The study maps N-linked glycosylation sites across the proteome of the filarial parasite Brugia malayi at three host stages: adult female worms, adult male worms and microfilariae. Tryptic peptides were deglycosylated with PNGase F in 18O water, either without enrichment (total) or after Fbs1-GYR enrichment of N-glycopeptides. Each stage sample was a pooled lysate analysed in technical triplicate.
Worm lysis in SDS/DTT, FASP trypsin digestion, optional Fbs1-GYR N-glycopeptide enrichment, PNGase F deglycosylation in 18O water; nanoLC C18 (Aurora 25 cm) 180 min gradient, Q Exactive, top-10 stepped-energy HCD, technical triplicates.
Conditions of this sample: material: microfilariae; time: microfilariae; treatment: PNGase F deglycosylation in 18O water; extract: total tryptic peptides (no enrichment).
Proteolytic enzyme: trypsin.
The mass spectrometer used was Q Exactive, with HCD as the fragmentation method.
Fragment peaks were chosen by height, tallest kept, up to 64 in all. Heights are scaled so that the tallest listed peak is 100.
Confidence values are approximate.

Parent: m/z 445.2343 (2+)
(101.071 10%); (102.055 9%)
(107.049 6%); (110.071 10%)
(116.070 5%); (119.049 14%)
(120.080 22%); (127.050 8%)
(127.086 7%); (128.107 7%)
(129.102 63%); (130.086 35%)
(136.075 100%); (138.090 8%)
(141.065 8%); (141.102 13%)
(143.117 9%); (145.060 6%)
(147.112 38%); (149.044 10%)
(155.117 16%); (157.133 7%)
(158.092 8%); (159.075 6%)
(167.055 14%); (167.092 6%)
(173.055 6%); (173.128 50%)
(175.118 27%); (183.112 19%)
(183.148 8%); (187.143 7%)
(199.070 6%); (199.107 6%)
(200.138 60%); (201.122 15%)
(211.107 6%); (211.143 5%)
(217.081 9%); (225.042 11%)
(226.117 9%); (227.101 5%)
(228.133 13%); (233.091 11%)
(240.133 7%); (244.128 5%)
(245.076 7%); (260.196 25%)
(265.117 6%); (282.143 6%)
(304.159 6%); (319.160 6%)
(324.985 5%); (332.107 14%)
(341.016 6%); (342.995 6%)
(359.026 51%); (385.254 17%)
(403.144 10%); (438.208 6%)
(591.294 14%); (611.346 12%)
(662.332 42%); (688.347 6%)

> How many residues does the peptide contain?
Peptide length = 8 residues.

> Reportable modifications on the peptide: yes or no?
The answer is no.

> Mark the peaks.
129.102 y1-18, 200.138 a2, 662.332 y6, 147.112 y1, 130.086 y1-17, 260.196 y2, 332.107 int SED, 591.294 y5, 228.133 b2, 403.144 int ASED, 102.055 immonium E, 282.143 b3-17, 211.107 b2-17

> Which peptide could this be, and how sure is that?
NLASEDIK
Conf.: almost certain
Other candidates: -

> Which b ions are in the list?
b2.

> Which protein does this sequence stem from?
ADP-ribosylation factor-like protein 3 (Bma-arl-3, A0A0H5SBQ8), residues 53 to 60.

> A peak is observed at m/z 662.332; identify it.
Peak at m/z 662.332, assigned y6: the last 6 residues (ASEDIK), charge 1+.

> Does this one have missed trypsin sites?
None were missed.